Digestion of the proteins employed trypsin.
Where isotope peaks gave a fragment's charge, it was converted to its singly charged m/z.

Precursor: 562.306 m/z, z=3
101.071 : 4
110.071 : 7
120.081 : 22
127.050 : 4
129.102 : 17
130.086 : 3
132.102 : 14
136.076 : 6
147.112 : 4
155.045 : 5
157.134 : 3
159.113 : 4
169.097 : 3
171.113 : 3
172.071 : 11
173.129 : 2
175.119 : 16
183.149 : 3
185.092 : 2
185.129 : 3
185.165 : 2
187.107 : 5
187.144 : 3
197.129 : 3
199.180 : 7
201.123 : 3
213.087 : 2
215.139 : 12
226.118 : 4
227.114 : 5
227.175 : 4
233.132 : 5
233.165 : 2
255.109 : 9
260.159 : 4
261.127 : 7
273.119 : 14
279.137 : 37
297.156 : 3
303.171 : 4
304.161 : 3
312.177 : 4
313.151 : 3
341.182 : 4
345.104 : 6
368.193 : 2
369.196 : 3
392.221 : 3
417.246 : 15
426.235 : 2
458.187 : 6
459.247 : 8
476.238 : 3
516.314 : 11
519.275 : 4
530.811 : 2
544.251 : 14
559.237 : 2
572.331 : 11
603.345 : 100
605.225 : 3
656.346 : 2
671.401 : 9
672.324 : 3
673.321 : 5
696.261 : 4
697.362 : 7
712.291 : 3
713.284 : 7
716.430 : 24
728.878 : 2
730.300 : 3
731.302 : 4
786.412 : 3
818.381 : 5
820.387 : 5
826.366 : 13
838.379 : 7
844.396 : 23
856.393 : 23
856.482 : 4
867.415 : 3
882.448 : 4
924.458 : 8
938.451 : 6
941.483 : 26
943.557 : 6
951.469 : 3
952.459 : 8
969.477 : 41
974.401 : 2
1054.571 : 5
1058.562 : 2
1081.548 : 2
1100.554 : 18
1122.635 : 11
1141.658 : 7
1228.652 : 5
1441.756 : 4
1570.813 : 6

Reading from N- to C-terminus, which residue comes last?
Arginine, i.e. R.

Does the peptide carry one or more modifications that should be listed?
Nope.

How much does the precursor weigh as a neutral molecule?
1683.896 Da, i.e. (m/z − 1.00728) × 3.

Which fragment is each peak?
ion	m/z
immonium H	110.071
immonium Y	136.076
y1	175.119
b2-H2O	226.118
y2	304.161
internal PTN	313.151
y3	417.246
internal PTNL	426.235
b8-H2O 2+	476.238
y4	516.314
b4	544.251
y5	603.345
y6	716.430
b7-H2O	838.379
b7	856.393
a8	941.483
y8	943.557
b8-H2O	951.469
b8-NH3	952.459
b8	969.477
y10	1141.658

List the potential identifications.
DKYHPTNLISVIER - 99%

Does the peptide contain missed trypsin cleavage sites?
1, C-terminal to K2.